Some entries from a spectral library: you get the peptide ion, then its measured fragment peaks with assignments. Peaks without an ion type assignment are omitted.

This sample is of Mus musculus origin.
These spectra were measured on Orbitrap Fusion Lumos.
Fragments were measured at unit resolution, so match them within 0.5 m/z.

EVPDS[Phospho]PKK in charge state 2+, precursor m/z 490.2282
129.1; 18 "y1-H2O"
147.1; 16 "y1"
201.1; 100 "a2"
275.0; 11 "y2"
372.2; 22 "y3"
376.4; 36 "y6 2+"
539.1; 6 "y4"
653.3; 42 "y6-H3PO4"
751.3; 30 "y6"
752.2; 11 "y6 13C"
Probability correct: 0.99